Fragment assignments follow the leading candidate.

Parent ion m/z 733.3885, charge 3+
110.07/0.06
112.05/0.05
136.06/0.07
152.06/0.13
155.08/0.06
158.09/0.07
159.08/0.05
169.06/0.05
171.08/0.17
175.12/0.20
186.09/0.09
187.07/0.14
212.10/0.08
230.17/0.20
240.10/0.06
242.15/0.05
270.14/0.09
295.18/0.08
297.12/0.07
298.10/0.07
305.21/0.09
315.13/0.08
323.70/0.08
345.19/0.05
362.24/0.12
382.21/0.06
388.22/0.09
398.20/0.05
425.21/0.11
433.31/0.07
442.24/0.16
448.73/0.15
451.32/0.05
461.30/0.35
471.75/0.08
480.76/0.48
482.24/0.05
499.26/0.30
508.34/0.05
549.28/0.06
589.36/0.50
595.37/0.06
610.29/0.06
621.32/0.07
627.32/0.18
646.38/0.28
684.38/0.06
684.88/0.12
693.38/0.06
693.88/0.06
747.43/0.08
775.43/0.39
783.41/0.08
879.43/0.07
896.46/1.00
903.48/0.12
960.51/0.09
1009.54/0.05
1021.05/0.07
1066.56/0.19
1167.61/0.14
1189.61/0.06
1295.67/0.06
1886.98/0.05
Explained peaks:
155.08 internal GP
158.09 y1-NH3
159.08 internal TG
169.06 internal GE-H2O
171.08 internal P[+15.9949]G
175.12 y1
186.09 internal QG
187.07 internal GE
270.14 internal P[+15.9949]GV
297.12 internal QGE-H2O
305.21 cleaved tag
315.13 internal QGE
345.19 y3
362.24 b1
382.21 internal VQGP
398.20 internal P[+15.9949]GVQ
425.21 y4-NH3
433.31 a2
442.24 y4
448.73 y9++
461.30 b2
482.24 y5-NH3
499.26 y5
589.36 b3
610.29 y6-NH3
627.32 y6
646.38 b4
747.43 a5
775.43 b5
783.41 y8
879.43 y9-NH3
896.46 y9
903.48 b6
960.51 b7
1009.54 y10
1066.56 y11
1167.61 y12
1189.61 b10
1295.67 y14
Proposed sequence: [+304.2071]-GVQGEQGATGLP[+15.9949]GVQGPP[+15.9949]GR (confidence 75%)
Observed mass: 2197.144 Da

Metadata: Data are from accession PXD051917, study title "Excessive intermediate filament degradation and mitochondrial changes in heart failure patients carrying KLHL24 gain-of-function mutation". Taxonomy: Homo sapiens. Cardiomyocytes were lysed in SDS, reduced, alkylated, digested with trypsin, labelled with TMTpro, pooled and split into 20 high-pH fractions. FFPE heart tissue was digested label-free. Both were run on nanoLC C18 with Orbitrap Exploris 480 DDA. The proteins had been digested by trypsin. Instrument used: Orbitrap Exploris 480. Fragmentation used: HCD.